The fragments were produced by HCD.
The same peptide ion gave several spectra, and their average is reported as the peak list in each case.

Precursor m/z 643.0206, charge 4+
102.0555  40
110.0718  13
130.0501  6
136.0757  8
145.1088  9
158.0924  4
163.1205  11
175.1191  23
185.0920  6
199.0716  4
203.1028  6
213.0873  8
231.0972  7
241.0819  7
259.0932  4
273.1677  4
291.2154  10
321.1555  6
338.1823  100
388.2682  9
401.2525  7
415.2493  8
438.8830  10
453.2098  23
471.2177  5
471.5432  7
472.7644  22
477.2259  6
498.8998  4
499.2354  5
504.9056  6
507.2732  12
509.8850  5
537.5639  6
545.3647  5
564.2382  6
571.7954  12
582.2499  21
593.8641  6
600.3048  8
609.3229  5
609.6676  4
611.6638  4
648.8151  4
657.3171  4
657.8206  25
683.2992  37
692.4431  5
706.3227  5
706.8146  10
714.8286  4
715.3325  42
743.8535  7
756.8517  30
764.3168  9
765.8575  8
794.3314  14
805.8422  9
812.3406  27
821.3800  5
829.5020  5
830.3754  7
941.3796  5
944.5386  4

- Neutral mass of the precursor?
  (m/z − 1.00728) × 4 = 2568.053 Da.

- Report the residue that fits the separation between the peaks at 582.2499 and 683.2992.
  The match is threonine (T): gap 101.0493, residue mass 101.0477.

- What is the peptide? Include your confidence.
  1) (itraq4)-QK(itraq4)FHDS(ph)EGDDTEETEDYR (confidence 0.99)

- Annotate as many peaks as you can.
  338.1823 → y2
715.3325 → b10-98^2
102.0555 → immonium E
683.2992 → y5
812.3406 → y6
657.8206 → b9-98^2
175.1191 → y1
453.2098 → y3
472.7644 → b5^2
582.2499 → y4
794.3314 → y6-18
110.0718 → immonium H
507.2732 → b6-98^2
571.7954 → b7-98^2
706.8146 → b9^2
145.1088 → cleaved tag
764.3168 → b10^2
805.8422 → b11-18^2
213.0873 → internal-TE-18
600.3048 → b8-98^2
136.0757 → immonium Y
765.8575 → b11-98^2
415.2493 → b4^2
231.0972 → internal-TE
830.3754 → b12-98^2
241.0819 → internal-EE-18
471.5432 → b9^3
203.1028 → internal-TE-28
321.1555 → y2-17
564.2382 → y4-18
692.4431 → b3
941.3796 → y7
829.5020 → b4
509.8850 → b10^3
545.3647 → b2
158.0924 → y1-17
259.0932 → internal-EE
273.1677 → b1

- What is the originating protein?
  Bcl-2-associated transcription factor 1 (Bclaf1, Q8K019), residues 390 to 407.

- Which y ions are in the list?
  y1, y2, y3, y4, y5, y6 and y7.

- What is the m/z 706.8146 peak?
  The ion observed at m/z 706.8146 is b9^2. It represents the first 9 residues (QKFHDSEGD), charge 2+.